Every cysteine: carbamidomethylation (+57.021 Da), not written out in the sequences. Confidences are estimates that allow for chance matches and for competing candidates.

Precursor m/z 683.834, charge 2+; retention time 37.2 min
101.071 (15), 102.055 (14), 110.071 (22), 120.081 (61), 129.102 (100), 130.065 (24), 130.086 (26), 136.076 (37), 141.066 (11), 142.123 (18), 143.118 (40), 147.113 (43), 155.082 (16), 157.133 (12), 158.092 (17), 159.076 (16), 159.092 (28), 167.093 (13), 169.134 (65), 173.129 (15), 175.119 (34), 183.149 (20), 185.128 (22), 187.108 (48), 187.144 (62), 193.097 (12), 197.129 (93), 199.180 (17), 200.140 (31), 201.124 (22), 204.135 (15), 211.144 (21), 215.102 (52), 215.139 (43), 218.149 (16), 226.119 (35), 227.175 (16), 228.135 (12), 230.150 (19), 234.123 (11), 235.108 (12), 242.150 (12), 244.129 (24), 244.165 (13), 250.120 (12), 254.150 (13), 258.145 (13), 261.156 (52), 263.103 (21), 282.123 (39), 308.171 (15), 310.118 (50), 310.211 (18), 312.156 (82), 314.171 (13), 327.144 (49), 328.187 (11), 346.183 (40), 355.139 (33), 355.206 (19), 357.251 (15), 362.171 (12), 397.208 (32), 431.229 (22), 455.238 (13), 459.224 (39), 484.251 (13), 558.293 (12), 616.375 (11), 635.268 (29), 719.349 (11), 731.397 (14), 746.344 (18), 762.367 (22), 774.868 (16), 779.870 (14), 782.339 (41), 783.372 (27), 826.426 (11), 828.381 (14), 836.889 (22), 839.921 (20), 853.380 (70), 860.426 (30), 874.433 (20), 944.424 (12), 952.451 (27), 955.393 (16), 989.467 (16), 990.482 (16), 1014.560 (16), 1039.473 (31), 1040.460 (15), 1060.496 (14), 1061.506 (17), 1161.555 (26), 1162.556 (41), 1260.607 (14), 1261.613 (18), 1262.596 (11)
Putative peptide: no confident match
Observed mass: 1365.653 Da

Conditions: Sample species: Equus caballus. The digestion used trypsin. Mass spectrometer Q Exactive HF, fragmentation HCD.